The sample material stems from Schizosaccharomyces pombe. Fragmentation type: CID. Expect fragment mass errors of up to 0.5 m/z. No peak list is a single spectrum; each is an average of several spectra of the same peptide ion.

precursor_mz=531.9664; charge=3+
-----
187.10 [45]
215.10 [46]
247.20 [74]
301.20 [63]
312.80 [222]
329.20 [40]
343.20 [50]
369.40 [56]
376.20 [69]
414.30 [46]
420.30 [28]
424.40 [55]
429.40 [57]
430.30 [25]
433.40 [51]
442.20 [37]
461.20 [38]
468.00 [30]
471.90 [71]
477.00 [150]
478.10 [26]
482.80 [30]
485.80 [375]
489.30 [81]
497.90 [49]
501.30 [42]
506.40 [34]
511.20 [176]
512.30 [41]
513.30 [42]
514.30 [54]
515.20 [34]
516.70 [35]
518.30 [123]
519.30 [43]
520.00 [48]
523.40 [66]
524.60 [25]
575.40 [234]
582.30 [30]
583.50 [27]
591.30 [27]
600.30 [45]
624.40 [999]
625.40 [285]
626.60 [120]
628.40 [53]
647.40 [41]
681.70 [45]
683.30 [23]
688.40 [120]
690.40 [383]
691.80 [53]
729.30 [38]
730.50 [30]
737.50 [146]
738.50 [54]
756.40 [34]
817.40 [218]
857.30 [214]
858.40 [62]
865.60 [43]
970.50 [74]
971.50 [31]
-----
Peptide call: DVQSVAEQLPILGPK (near certain)
PTMs: none
Intensity explained: 62%
Bonds covered: 8 of 14
Taxon: Schizosaccharomyces pombe
Residues the ladder does not order: D1-V2, S4-A6, P10-I11, G13-K15
Labelled peaks: 301.20 = y3, 414.30 = y4, 624.40 = y6, 312.80 = y6 2+, 737.50 = y7, 369.40 = y7 2+, 865.60 = y8, 433.40 = y8 2+, 497.90 = y9 2+, 690.40 = y13 2+, 215.10 = b2, 343.20 = b3, 600.30 = b6, 729.30 = b7, 857.30 = b8, 970.50 = b9, 485.80 = b9 2+, 647.40 = b12 2+, 511.20 = b5-H2O, 477.00 = b9-H2O 2+, 187.10 = a2, 625.40 = y6 isotope, 738.50 = y7 isotope, 858.40 = b8 isotope, 971.50 = b9 isotope